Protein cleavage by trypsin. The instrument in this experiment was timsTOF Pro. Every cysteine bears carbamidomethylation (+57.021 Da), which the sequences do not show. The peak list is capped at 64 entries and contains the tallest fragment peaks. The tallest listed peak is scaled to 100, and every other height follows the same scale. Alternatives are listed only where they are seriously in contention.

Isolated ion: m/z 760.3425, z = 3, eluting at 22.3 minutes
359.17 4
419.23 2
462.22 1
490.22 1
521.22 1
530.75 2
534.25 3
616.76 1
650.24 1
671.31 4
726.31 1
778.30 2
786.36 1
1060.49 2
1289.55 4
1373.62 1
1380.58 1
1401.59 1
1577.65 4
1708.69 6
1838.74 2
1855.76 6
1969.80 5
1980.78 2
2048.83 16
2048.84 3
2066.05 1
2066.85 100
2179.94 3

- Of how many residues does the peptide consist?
  It has 21 residues.

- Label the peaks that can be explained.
  359.17 -> int. PNF, 419.23 -> y5, 490.22 -> int. PNFM, 530.75 -> y10++, 534.25 -> y6, 616.76 -> y12++, 650.24 -> int. PNFMC, 671.31 -> y7, 778.30 -> int. PNFMCQ, 1060.49 -> y10, 1289.55 -> y13, 1577.65 -> y15, 1708.69 -> y16, 1838.74 -> y17-NH3, 1855.76 -> y17, 1969.80 -> y18, 2048.83 -> y19-H2O, 2066.85 -> y19, 2179.94 -> y20

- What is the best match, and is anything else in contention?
  VIPNFMCQGGDFQNHN(+0.98)GTGGK [98%]

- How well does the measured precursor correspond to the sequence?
  The m/z calculates to 760.3371, so the error is +7.1 ppm.

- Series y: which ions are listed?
  y5, y6, y7, y10, y12, y13, y15, y16, y17, y18, y19 and y20.

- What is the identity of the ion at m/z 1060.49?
  Assignment for m/z 1060.49: y10, i.e. the last 10 residues (FQNHNGTGGK), charge 1+.

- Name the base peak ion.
  The annotation at m/z 2066.85 is y19, which stands for the last 19 residues (PNFMCQGGDFQNHNGTGGK), charge 1+.